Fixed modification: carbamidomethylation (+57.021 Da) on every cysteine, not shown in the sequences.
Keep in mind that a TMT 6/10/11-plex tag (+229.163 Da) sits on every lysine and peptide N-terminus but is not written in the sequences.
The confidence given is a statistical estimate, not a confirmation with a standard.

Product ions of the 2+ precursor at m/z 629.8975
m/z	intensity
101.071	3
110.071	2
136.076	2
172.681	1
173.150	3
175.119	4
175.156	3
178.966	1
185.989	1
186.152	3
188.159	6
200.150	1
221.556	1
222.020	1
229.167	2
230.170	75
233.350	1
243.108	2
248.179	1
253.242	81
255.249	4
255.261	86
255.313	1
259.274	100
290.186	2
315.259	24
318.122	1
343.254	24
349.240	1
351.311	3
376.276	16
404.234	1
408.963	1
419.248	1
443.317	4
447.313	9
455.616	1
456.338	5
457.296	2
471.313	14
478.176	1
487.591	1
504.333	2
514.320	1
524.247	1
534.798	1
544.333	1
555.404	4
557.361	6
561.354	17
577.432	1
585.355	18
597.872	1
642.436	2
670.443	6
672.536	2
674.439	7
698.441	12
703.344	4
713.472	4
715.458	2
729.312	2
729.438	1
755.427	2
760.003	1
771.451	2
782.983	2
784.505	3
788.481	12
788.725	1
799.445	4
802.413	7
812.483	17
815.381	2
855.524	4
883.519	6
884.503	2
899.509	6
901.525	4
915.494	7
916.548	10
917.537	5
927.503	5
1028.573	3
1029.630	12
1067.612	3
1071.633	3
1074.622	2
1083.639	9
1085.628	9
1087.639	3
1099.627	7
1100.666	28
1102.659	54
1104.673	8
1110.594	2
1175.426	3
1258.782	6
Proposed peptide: LQNLNAK
Probability: 98%
PTMs: only the fixed ones; Chemical formula: C50[13C]8H101N13[15N]2O15; Cleavages seen: 6 of 6; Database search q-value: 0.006; Protein match: very-long-chain enoyl-CoA reductase (MGAL_10B072450, A0A8B6GZ97); Residues: 54-60; Precursor neutral mass: 1257.780 Da
Ions assigned:
- 376.276: y1
- 447.313: y2
- 561.354: y3
- 674.439: y4
- 788.481: y5
- 916.548: y6
- 343.254: b1
- 471.313: b2
- 585.355: b3
- 698.441: b4
- 812.483: b5
- 883.519: b6
- 544.333: y3-NH3
- 771.451: y5-NH3
- 899.509: y6-NH3
- 315.259: a1
- 443.317: a2
- 557.361: a3
- 670.443: a4
- 855.524: a6
- 1258.782: precursor
- 101.071: imm. Q
- 230.170: cleaved tag

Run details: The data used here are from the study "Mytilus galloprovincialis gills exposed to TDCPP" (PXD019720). The sample derives from Mytilus galloprovincialis. The sample: run type: fraction series; material: gills; mixed conditions: control, solvent control (acetone) and TDCPP 10 µg/L at 7 and 28 days; extract: high pH reversed-phase peptide fraction; fraction: fraction 7. Proteins were digested with trypsin. Recorded on LTQ Orbitrap Elite.